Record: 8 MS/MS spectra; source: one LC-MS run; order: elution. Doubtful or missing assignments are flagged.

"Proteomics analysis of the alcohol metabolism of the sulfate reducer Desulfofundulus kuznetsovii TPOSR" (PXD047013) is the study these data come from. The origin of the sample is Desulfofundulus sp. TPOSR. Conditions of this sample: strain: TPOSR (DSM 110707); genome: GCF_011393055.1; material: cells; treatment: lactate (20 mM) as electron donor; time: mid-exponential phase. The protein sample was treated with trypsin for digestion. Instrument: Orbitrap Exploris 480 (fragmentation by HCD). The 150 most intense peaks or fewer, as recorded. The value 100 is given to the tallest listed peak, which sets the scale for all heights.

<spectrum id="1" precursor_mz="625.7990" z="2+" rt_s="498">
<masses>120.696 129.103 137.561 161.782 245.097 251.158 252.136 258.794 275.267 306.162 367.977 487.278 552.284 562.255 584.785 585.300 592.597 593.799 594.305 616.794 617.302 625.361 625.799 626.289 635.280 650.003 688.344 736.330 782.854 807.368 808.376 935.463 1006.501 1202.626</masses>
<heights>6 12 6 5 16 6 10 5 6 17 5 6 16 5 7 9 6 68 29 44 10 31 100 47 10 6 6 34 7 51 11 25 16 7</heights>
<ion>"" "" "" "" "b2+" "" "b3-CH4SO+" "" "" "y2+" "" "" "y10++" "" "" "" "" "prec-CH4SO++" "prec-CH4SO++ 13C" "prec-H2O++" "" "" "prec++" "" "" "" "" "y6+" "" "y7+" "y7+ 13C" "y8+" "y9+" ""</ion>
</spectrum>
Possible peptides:
1. M[+15.9949]PAKASAE[+14.0157]EMR (confidence 0.40)
2. M[+15.9949]PAKASAEE[+14.0157]MR (confidence 0.40)

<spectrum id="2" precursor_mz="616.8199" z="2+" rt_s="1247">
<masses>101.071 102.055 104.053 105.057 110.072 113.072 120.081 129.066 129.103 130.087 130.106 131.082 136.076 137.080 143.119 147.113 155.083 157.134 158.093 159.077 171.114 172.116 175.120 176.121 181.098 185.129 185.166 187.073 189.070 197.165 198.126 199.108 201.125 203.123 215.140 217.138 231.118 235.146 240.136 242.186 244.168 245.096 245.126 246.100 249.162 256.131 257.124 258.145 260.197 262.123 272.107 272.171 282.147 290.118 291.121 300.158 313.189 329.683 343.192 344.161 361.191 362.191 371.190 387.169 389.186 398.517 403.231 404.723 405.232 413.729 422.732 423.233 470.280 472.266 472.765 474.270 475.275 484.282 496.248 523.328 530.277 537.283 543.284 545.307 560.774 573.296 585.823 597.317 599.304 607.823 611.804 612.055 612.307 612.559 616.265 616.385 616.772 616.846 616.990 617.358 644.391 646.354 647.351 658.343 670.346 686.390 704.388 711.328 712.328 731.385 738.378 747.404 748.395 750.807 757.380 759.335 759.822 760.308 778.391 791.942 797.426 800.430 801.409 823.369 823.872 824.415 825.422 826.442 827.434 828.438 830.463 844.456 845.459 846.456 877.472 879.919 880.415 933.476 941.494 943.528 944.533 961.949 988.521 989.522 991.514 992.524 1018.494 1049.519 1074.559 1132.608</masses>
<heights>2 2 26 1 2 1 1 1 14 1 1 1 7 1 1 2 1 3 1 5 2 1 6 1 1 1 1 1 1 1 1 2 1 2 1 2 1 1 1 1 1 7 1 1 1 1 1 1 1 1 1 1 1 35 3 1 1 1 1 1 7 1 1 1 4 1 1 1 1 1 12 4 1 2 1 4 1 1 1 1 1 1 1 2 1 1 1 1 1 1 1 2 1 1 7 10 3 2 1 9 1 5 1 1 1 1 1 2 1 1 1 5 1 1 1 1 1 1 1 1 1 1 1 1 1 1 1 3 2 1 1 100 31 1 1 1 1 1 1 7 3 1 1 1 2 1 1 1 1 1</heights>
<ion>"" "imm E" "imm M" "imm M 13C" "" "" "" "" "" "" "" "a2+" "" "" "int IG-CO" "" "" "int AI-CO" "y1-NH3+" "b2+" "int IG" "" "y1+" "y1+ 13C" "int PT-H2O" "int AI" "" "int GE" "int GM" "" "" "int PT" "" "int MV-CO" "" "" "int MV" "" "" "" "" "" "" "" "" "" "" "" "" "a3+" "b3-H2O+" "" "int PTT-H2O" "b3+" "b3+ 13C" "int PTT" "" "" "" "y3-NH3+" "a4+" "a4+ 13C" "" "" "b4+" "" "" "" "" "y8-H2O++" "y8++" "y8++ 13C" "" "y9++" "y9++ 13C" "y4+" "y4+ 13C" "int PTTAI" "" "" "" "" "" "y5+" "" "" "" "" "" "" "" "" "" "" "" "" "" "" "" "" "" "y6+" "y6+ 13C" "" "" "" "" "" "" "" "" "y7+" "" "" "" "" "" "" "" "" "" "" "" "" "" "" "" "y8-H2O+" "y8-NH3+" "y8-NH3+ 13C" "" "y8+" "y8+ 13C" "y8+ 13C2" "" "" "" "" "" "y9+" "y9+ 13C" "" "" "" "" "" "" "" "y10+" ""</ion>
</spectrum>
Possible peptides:
1. TGMVPTTAIGER (confidence 0.99)
Bond coverage: 8 of 11

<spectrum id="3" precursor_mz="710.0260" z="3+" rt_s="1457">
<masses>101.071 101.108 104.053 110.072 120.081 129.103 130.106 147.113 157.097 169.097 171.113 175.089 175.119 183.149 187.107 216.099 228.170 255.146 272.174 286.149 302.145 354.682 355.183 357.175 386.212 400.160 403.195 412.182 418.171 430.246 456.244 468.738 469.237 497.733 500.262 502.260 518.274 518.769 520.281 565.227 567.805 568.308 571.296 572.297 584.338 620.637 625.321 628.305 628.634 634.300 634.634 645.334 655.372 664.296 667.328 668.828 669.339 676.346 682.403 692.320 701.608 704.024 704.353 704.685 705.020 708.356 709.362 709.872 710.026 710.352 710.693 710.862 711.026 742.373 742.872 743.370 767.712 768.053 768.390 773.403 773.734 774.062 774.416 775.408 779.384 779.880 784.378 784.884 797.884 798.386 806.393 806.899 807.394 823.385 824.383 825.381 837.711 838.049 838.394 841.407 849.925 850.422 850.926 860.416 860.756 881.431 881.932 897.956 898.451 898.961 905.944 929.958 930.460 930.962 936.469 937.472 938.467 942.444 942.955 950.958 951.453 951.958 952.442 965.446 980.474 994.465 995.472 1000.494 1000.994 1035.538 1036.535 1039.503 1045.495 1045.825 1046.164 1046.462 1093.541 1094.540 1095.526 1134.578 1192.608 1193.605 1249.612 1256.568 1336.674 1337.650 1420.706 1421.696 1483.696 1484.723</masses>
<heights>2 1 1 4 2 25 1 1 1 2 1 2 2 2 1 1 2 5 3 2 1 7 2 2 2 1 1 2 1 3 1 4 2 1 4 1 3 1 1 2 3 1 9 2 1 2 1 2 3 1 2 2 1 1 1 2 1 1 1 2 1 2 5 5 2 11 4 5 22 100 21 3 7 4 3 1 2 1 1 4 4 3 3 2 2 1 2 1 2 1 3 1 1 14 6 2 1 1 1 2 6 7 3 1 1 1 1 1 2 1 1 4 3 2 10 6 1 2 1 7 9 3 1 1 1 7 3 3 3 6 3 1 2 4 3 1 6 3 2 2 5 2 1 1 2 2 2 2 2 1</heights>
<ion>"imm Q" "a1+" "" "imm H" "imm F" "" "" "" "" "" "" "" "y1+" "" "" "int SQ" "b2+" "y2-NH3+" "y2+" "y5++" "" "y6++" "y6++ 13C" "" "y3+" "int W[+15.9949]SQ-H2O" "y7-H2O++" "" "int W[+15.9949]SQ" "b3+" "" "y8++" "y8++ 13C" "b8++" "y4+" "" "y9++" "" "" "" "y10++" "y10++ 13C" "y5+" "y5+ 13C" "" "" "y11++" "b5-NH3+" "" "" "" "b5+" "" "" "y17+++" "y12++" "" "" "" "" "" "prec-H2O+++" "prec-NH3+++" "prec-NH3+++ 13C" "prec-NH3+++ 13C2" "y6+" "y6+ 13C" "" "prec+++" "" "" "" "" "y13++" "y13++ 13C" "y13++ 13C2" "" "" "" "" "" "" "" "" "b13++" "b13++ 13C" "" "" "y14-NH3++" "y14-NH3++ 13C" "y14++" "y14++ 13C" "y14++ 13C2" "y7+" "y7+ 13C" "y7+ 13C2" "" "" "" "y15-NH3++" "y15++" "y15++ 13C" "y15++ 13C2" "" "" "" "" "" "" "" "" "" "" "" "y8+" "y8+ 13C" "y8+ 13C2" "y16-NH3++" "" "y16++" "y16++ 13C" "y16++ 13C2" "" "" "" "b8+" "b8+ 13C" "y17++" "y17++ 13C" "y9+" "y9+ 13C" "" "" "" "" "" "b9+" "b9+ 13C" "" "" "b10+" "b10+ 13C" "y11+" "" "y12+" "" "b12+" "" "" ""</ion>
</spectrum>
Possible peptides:
1. KVW[+15.9949]SQFSDVVIDHANNPR (confidence 0.90)
Bond coverage: 17 of 17

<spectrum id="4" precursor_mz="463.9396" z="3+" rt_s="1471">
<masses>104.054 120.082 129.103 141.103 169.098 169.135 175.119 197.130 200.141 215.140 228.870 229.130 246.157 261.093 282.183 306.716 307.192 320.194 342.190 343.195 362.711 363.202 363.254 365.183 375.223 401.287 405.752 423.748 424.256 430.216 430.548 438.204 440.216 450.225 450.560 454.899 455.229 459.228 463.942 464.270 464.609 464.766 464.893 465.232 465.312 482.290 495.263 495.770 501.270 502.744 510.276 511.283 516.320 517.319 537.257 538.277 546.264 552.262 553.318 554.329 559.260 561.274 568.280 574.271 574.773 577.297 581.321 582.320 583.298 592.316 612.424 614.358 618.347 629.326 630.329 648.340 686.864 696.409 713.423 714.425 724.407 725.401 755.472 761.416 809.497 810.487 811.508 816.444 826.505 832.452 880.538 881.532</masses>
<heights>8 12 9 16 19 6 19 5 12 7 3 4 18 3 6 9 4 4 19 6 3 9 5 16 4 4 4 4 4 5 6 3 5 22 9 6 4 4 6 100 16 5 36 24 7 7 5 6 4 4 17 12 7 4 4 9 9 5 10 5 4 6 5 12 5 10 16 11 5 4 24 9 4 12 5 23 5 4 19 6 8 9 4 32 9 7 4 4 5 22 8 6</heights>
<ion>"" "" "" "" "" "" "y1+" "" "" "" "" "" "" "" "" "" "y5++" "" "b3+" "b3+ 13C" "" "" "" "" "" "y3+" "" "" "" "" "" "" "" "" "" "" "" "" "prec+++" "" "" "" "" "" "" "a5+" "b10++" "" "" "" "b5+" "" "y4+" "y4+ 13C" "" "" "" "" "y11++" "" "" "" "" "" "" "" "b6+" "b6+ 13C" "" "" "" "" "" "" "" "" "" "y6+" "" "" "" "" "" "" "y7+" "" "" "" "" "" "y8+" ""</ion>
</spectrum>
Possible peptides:
1. RQGPAALT[-18.0106]PDLLR (confidence 0.85)
2. RQGPAALTPD[-18.0106]LLR (confidence 0.05)
Bond coverage: 9 of 12

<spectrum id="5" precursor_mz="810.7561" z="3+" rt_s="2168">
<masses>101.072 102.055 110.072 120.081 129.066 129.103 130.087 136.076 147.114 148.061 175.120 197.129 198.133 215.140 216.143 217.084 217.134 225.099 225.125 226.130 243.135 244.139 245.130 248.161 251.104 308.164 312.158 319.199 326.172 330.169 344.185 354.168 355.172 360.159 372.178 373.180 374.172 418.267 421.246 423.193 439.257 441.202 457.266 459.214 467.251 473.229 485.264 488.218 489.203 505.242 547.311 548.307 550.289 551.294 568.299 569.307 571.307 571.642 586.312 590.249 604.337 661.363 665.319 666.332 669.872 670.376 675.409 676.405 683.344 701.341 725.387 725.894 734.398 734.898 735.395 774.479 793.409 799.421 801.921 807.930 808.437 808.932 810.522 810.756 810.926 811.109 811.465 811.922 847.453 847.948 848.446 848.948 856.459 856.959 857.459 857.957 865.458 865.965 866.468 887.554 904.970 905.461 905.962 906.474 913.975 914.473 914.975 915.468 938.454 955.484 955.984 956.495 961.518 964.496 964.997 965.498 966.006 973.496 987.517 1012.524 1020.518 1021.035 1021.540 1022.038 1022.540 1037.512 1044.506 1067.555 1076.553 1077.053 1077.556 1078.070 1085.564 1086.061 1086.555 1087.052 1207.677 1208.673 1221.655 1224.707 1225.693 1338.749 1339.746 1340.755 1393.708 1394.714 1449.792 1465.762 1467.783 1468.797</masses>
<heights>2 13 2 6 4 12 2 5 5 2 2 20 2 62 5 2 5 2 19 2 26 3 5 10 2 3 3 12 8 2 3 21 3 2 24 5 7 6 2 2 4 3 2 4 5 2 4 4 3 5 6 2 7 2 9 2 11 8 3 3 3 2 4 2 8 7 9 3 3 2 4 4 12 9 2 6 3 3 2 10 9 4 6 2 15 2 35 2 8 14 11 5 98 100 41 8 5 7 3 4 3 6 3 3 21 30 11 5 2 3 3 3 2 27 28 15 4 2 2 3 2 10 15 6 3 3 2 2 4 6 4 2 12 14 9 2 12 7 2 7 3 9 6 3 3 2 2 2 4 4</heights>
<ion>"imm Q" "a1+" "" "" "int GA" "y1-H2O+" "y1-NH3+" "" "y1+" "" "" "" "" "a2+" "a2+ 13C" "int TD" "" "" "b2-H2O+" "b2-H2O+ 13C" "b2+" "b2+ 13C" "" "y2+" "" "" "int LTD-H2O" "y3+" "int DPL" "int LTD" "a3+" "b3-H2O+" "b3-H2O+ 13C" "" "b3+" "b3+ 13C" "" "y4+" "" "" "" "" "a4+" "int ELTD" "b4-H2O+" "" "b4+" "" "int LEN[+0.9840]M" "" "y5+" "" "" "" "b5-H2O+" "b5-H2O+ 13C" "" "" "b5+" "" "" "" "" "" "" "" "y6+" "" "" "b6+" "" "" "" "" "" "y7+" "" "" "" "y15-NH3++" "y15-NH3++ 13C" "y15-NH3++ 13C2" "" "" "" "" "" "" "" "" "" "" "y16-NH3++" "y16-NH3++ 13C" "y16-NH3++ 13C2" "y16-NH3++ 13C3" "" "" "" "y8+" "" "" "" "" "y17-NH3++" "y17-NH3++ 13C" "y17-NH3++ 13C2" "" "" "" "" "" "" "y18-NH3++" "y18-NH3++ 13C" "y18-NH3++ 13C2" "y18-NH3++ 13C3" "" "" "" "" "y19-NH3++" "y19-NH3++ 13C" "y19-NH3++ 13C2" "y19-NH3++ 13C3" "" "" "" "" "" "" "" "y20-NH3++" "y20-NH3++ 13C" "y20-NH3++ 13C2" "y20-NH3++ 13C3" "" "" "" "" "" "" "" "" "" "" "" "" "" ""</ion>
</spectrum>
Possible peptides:
1. EIELTDPLEN[+0.9840]MGAQLVKEVATK isolated at M+1 (confidence 0.70)
2. EIELTDPLENMGAQ[+0.9840]LVKEVATK isolated at M+1 (confidence 0.15)

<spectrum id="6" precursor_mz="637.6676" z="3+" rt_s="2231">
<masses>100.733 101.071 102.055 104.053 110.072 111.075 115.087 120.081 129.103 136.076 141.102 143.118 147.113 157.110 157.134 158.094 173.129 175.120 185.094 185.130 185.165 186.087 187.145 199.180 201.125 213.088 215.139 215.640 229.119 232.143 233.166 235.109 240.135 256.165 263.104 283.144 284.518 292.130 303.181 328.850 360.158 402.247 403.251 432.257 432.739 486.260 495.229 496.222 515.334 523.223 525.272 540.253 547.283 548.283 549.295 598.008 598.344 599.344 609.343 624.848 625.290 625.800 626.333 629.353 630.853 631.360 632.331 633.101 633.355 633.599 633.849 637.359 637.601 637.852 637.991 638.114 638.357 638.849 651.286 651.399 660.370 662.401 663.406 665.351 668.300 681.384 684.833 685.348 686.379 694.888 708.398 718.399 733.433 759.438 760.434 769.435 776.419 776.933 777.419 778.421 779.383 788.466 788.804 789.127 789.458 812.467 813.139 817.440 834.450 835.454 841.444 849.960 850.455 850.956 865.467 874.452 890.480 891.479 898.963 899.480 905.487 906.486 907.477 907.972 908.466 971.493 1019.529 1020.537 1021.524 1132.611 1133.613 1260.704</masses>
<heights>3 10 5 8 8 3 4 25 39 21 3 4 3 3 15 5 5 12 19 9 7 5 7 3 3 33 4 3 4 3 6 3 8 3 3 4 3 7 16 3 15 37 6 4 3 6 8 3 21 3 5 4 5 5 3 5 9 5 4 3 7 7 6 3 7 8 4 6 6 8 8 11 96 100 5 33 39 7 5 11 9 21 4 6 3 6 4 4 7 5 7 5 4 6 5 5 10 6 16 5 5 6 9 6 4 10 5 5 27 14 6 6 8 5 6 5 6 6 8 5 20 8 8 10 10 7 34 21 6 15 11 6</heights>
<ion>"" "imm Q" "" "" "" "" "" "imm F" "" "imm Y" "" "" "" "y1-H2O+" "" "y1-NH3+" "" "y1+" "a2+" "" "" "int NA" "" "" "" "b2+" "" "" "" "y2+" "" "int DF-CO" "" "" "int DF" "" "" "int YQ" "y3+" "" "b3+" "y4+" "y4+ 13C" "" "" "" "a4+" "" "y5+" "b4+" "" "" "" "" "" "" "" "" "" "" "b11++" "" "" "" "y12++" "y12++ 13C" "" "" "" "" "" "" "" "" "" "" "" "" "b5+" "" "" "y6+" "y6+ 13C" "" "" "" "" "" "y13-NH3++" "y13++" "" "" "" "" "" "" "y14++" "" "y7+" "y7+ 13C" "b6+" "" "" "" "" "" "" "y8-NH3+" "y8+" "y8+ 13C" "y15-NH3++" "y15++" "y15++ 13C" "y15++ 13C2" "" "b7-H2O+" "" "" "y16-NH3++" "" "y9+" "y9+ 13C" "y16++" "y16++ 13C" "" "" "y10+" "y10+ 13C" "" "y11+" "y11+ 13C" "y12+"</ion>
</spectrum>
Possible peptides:
1. PDFYQKINAGDFIVAGR (confidence 0.99)
Bond coverage: 16 of 16

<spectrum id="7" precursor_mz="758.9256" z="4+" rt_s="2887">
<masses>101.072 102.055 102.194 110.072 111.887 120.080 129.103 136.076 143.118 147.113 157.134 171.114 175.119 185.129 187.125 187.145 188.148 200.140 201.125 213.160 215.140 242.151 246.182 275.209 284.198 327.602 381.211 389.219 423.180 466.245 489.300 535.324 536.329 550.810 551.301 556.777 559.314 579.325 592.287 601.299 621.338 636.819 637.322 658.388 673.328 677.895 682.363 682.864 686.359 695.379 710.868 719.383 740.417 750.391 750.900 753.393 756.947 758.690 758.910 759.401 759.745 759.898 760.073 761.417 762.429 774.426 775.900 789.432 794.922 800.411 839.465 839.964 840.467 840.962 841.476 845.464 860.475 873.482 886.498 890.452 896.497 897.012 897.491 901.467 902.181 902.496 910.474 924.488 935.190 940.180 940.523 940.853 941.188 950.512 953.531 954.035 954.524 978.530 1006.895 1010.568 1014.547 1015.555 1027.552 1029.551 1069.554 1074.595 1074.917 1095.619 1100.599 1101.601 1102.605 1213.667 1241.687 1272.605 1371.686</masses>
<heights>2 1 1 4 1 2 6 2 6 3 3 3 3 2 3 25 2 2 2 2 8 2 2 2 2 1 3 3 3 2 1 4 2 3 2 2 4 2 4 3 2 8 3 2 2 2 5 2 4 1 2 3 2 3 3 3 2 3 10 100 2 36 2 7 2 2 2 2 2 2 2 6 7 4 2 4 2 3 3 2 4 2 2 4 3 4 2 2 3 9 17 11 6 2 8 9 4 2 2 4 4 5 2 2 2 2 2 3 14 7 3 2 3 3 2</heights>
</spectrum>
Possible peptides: no peptide assigned

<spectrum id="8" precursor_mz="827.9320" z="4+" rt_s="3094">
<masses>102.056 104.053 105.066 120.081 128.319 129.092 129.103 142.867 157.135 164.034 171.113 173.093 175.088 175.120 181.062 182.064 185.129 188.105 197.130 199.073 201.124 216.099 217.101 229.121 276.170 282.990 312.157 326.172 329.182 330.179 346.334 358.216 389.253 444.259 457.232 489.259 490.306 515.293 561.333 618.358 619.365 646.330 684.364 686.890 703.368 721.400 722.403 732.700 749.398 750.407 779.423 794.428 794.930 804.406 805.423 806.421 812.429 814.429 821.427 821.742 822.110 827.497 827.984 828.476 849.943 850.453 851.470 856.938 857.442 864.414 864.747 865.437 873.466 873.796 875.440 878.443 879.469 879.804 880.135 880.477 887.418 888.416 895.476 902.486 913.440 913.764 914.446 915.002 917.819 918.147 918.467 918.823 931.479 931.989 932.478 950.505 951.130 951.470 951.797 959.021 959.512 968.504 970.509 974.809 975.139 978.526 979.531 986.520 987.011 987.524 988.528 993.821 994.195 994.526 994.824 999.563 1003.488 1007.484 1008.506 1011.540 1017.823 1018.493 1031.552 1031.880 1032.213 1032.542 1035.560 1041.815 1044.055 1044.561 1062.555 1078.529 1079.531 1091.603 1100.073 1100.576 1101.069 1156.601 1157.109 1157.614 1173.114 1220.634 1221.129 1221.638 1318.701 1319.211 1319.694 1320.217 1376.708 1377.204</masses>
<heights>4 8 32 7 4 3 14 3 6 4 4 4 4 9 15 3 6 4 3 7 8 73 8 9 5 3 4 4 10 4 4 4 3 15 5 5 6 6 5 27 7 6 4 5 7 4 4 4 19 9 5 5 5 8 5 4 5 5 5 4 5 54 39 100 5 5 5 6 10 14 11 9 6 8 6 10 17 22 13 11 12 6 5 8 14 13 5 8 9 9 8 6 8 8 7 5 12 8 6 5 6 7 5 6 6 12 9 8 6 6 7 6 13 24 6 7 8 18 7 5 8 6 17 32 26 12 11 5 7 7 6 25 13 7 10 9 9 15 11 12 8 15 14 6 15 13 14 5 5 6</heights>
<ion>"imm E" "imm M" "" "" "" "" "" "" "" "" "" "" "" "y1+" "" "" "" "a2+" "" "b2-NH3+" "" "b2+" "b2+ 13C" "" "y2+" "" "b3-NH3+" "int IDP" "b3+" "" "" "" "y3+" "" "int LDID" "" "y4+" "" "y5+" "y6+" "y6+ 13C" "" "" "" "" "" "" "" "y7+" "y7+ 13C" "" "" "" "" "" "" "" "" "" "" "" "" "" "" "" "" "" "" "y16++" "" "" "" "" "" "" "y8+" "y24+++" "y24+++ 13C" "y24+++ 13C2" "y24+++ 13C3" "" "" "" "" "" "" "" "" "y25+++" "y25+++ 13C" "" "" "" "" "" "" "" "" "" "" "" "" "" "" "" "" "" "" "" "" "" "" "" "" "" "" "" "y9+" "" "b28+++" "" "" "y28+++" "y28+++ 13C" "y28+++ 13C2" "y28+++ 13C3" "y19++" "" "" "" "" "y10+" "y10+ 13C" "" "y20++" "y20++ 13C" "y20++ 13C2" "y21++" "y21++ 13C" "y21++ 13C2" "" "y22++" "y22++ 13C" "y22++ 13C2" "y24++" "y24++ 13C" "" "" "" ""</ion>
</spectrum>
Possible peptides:
1. SQLDIDPVQLEVTRHALQSVAEEMGATLTR isolated at M+1 (confidence 0.98)
Bond coverage: 19 of 29